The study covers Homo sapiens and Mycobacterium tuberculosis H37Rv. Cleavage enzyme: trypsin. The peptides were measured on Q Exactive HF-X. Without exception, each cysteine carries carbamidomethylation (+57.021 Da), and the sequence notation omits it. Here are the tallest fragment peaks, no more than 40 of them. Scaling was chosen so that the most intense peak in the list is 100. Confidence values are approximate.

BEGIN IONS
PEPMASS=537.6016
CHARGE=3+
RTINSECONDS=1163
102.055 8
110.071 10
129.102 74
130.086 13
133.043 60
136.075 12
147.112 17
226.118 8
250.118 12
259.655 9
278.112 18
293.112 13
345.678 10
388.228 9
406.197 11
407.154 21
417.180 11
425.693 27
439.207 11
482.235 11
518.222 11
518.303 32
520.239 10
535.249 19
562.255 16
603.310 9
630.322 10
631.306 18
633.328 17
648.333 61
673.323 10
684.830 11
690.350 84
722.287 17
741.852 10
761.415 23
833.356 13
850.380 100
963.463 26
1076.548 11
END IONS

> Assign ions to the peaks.
147.112 y1+ +K, 518.303 y4+ +NTR, 259.655 y4++, 633.328 y5+ +D, 690.350 y6+ +G, 345.678 y6++, 850.380 y7+ +C, 425.693 y7++, 963.463 y8+ +L, 482.235 y8++, 1076.548 y9+ +L, 684.830 y11++ +YE, 741.852 y12++ +N, 535.249 b4+, 648.333 b5+ +L, 761.415 b6+ +L, 129.102 y1-H2O+, 130.086 y1-NH3+, 673.323 y6-NH3+, 833.356 y7-NH3+, 417.180 y7-NH3++, 226.118 b2-NH3+, 518.222 b4-NH3+, 630.322 b5-H2O+, 631.306 b5-NH3+, 250.118 internal NY-CO, 278.112 internal NY, 293.112 internal YE, 406.197 internal YEL, 407.154 internal NYE, 520.239 internal NYEL, 102.055 imm E, 133.043 imm C(cam), 136.075 imm Y

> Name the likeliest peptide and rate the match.
KNYELLCGDNTRK
Assignment confidence: 99%

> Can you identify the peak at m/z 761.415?
It is b6+ at m/z 761.415: the first 6 residues (KNYELL), charge 1+.